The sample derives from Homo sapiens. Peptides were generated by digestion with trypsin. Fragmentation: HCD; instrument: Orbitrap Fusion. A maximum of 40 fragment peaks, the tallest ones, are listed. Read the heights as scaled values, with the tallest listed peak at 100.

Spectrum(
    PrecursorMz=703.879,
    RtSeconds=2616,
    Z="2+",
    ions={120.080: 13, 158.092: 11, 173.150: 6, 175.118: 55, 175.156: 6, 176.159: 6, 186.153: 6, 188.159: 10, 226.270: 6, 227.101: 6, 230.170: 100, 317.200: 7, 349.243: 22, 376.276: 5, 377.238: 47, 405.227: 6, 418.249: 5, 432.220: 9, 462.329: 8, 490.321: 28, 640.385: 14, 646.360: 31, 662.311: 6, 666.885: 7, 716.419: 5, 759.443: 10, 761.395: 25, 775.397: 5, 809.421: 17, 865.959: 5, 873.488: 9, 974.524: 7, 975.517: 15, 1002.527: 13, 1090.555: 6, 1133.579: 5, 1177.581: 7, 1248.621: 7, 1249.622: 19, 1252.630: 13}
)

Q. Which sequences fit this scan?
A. (tmt)-STLDINEMVR
Confidence in the match: firm

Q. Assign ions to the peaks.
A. y1-NH3 158.092, y1 175.118, cleaved tag 230.170, b1 317.200, y3 405.227, b2 418.249, b4 646.360, b5 759.443, y6 761.395, b6 873.488, b7 1002.527, y9 1090.555, b8 1133.579

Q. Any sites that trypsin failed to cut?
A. Missed sites: 0.